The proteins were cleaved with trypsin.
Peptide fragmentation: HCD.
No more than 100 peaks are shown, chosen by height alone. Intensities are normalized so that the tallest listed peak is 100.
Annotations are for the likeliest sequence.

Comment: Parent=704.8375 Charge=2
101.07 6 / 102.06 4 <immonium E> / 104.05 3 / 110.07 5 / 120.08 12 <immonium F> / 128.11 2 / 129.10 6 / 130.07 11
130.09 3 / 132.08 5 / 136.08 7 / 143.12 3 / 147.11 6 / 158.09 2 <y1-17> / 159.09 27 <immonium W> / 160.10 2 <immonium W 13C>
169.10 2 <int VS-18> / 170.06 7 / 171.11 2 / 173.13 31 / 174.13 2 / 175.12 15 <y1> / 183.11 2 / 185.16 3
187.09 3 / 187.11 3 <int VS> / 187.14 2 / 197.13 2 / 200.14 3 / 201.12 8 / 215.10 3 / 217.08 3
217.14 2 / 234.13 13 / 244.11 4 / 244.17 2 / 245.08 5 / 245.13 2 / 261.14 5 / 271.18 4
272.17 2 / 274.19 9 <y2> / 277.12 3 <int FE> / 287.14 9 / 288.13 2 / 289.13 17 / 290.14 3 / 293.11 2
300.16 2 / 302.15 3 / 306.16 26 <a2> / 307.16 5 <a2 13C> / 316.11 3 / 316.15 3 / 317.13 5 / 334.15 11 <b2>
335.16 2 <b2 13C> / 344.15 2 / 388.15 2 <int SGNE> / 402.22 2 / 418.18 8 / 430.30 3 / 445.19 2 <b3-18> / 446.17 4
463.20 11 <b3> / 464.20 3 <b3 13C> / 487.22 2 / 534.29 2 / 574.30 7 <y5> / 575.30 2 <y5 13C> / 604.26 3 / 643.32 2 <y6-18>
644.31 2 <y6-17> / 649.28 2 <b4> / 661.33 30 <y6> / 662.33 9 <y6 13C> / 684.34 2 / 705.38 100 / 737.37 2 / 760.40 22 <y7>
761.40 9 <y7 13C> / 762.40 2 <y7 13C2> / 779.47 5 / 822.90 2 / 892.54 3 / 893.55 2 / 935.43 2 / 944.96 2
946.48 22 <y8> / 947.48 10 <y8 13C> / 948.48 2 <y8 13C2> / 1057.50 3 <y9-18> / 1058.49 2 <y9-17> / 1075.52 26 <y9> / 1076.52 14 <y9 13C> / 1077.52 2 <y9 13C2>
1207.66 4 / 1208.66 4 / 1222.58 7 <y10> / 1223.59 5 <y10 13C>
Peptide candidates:
1. WFEWVSGNEVR (confident)
Modifications: none
Cleavages seen: 8 of 10
Neutral mass: 1407.660 Da